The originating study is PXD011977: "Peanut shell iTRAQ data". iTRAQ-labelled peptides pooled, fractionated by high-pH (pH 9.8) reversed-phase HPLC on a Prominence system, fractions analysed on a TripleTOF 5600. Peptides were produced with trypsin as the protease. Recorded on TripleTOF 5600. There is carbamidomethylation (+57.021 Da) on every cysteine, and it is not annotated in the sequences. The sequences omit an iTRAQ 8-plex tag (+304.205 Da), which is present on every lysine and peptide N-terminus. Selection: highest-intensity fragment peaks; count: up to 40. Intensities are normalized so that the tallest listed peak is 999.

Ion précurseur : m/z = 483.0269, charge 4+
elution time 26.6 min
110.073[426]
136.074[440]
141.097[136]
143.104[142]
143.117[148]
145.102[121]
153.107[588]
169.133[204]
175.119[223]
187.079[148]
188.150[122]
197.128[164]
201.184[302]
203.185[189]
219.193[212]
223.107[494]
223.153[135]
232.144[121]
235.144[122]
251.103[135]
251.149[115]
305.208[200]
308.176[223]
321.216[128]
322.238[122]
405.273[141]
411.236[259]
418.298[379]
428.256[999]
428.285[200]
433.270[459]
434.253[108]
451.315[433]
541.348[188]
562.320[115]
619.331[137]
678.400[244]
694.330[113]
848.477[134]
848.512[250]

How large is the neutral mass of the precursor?
Neutral mass = 4 × (m/z − 1.00728) = 1928.078 Da.

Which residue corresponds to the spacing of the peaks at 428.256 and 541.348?
The gap equals 113.092 and corresponds to leucine or isoleucine (L/I), which has a residue mass of 113.084.

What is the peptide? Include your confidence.
QEGLSYVGIHIPVGR
Estimated confidence: confident, 99%
Other possibilities: -

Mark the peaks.
110.073: Imm-H, 136.074: Imm-Y, 169.133: int(PV-28), 175.119: y1, 197.128: int(PV), 223.107: int(SY-28), 223.153: int(IH-28), 232.144: y2, 251.103: int(SY), 251.149: int(IH), 405.273: a1, 411.236: y4-17, 428.256: y4, 433.270: b1, 541.348: y5, 562.320: b2, 619.331: b3, 678.400: y6, 848.512: y8

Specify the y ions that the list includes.
y1, y2, y4, y5, y6 and y8.